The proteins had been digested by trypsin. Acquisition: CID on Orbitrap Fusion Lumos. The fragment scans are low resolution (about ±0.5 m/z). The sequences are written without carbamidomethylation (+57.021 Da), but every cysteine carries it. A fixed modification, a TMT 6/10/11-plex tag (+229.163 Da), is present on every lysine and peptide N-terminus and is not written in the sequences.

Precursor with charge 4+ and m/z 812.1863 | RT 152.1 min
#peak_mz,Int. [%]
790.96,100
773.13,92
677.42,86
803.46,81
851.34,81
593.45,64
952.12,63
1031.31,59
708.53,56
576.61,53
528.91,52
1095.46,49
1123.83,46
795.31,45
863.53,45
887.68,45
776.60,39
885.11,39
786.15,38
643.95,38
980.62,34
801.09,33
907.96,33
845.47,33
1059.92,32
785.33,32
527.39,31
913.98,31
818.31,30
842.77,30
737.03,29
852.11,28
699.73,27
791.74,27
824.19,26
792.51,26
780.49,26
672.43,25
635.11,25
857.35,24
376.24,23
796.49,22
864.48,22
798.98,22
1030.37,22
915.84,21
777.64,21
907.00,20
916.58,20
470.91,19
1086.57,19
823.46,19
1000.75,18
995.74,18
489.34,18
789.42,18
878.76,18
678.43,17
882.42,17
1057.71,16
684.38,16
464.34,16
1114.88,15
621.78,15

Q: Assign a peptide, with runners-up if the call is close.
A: RLTTIIEETEETQESQAGHSVTSLK (firm)

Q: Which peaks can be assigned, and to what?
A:
* 376.24 = y1
* 489.34 = y2
* 576.61 = y3
* 677.42 = y4
* 776.60 = y5
* 863.53 = y6
* 1000.75 = y7
* 1057.71 = y8
* 672.43 = y11++
* 737.03 = y12++
* 801.09 = y13++
* 851.34 = y14++
* 980.62 = y16++
* 1031.31 = y17++
* 464.34 = b6++
* 528.91 = b7++
* 593.45 = b8++
* 643.95 = b9++
* 708.53 = b10++
* 773.13 = b11++
* 823.46 = b12++
* 887.68 = b13++
* 952.12 = b14++
* 995.74 = b15++
* 1059.92 = b16++
* 1123.83 = b18++
* 795.31 = b19+++
* 857.35 = b21+++
* 684.38 = b4-NH3
* 1095.46 = y18++ or b17++
* 678.43 = y4 M+1
* 777.64 = y5 M+1
* 864.48 = y6 M+1

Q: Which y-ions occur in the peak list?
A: y1, y2, y3, y4, y5, y6, y7, y8, y11, y12, y13, y14, y16 and y17.

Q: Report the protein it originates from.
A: Epiplakin 1 (Eppk1, A0A8I6AHY5), residues 2570 to 2594.

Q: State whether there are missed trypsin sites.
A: 1 (after R1).

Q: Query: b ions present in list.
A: b6, b7, b8, b9, b10, b11, b12, b13, b14, b15, b16, b18, b19 and b21.